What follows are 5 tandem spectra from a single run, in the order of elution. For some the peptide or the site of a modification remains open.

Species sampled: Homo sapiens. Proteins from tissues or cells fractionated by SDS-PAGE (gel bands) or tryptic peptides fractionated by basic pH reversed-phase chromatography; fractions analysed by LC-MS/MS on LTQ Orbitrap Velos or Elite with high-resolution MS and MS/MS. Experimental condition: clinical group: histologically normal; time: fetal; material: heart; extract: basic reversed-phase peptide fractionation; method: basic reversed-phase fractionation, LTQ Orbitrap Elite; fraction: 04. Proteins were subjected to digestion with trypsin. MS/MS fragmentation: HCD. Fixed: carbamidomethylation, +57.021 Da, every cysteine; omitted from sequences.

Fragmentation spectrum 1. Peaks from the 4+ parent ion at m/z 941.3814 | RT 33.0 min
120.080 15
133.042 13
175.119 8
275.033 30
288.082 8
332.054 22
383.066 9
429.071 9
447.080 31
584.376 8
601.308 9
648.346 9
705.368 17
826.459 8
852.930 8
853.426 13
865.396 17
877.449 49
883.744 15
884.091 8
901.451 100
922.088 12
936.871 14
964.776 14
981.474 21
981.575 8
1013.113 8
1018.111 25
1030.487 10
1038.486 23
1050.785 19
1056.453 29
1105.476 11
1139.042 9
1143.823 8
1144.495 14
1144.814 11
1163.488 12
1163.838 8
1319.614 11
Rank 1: CDGDFDCEDRTDEAN[Deamidated]CPTKRPEEVCGPTQFR (confidence 70%); alternatively CDGDFDCEDRTDEANCPTKRPEEVCGPTQFR as its M+1 isotope (confidence 15%)
A deamidated peptide is hard to tell from a heavier isotope of the unmodified one.
Species: Homo sapiens
Fragment ions for the leading candidate:
Imm-F: 120.080
a1: 133.042
y1: 175.119
int DGD: 288.082
y15+++: 601.308
y5: 648.346
y6: 705.368
y14++: 852.930
y14++ isotope: 853.426
y7: 865.396
y22+++: 883.744
y15++: 901.451
y23+++: 922.088
parent-H2O++++: 936.871
y16++: 981.474
y11: 1319.614

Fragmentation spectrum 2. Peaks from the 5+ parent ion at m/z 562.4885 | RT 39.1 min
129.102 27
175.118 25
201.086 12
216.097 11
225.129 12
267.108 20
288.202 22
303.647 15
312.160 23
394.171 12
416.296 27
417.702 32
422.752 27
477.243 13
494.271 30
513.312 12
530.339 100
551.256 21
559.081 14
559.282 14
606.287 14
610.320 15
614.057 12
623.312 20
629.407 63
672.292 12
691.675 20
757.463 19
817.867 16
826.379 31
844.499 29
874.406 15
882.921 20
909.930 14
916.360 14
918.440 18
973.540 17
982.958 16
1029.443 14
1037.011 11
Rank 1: KVQ[Deamidated]HELDEAEERADIAESQVNKLR (confidence 99%)
Modifications: deamidation on Q3
Precursor error: +0.4 ppm
Backbone bonds with an ion: 14 of 23
Fragment ions:
y1: 175.118
int EA: 201.086
int SQ: 216.097
int Q[Deamidated]H: 267.108
y2: 288.202
b5-NH3++: 303.647
b5++: 312.160
y3: 416.296
b7-NH3++: 417.702
y7++: 422.752
b4-NH3: 477.243
b4: 494.271
y4-NH3: 513.312
y4: 530.339
b14+++: 551.256
parent-NH3^5: 559.081
parent-NH3^5 isotope: 559.282
b5-NH3: 606.287
y16+++: 610.320
b5: 623.312
y5: 629.407
y18+++: 691.675
y6: 757.463
b14-NH3++: 817.867
b14++: 826.379
y7: 844.499
b15-NH3++: 874.406
b15++: 882.921
b16-NH3++: 909.930
b16++: 918.440
y8: 973.540
b17++: 982.958
y18++: 1037.011

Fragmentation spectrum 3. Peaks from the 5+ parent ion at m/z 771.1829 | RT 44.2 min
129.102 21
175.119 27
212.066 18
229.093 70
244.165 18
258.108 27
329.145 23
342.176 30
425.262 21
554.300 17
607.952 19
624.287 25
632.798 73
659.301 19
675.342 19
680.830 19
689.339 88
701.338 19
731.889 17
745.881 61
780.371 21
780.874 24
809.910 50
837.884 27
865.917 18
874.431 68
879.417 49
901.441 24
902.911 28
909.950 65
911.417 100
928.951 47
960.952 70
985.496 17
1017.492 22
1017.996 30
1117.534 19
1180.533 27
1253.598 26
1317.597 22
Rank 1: NNIDKLEGDHQLIQEALVFDNKHTNYTM[Oxidation]EHIR (confidence 99%)
Modifications: oxidation on M28
Precursor error: +2.2 ppm
Backbone bonds with an ion: 18 of 31
Species: Homo sapiens
Fragment ions:
y1: 175.119
b2-NH3: 212.066
b2: 229.093
int QE: 258.108
int QEA: 329.145
b3: 342.176
y3: 425.262
y4: 554.300
y14+++: 607.952
b11-NH3++: 624.287
b11++: 632.798
y10++: 659.301
b12-NH3++: 680.830
b12++: 689.339
y5: 701.338
b13++: 745.881
y12++: 780.371
y12++ isotope: 780.874
b14++: 809.910
y13++: 837.884
b15-NH3++: 865.917
b15++: 874.431
y14-CH4SO++: 879.417
b16-NH3++: 901.441
y14-NH3++: 902.911
b16++: 909.950
y14++: 911.417
y15-CH4SO++: 928.951
y15++: 960.952
y16-CH4SO++: 985.496
y16++: 1017.492
y16++ isotope: 1017.996
y18++: 1117.534
y9: 1180.533
y10-CH4SO: 1253.598
y10: 1317.597

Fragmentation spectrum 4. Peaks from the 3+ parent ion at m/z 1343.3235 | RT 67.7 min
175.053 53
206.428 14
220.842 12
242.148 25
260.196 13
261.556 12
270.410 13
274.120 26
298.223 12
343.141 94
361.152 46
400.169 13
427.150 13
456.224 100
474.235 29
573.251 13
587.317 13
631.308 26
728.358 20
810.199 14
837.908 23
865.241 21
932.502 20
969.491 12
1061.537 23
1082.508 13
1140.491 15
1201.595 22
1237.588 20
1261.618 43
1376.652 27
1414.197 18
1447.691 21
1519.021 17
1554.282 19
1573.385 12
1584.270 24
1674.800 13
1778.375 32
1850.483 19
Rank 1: [Carbamyl]-MVSLLQEKNDLQLQVQAEQDNLADAEERCDQLIK (confidence 90%)
Modifications: carbamylation on the N-terminus
Precursor error: -3.5 ppm
Backbone bonds with an ion: 13 of 33
Species: Homo sapiens
Fragment ions:
b1: 175.053
int LQ: 242.148
y2: 260.196
b2: 274.120
b3-H2O: 343.141
b3: 361.152
b4-H2O: 456.224
b4: 474.235
b5: 587.317
y10++: 631.308
y14++: 837.908
y7: 932.502
y8: 1061.537
b10: 1201.595
y10: 1261.618
y11: 1376.652
y24++: 1414.197
y12: 1447.691
y27-NH3++: 1584.270
y14: 1674.800

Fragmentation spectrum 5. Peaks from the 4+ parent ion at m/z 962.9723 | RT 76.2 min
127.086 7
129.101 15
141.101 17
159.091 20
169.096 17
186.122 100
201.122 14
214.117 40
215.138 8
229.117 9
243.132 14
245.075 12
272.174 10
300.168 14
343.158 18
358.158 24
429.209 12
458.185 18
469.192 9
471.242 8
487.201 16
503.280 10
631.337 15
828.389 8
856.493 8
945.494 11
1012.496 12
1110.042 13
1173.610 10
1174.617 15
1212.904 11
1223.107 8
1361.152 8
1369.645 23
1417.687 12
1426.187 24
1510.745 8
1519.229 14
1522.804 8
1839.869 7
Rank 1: NVEDIELWLYEVEGHLASDDYGKDLTNVQN[Deamidated]LQK (confidence 45%); alternatively NVEDIELWLYEVEGHLASDDYGKDLTNVQNLQ[Deamidated]K (confidence 40%)
The peaks do not settle the modification site.
Species: Homo sapiens
Fragment ions for the leading candidate:
y1-H2O: 129.101
Imm-W: 159.091
a2: 186.122
b2: 214.117
b3: 343.158
int EDI: 358.158
int ELW: 429.209
b4: 458.185
int DIEL: 471.242
int EDIE: 487.201
y4: 503.280
y5: 631.337
y8: 945.494
y10: 1173.610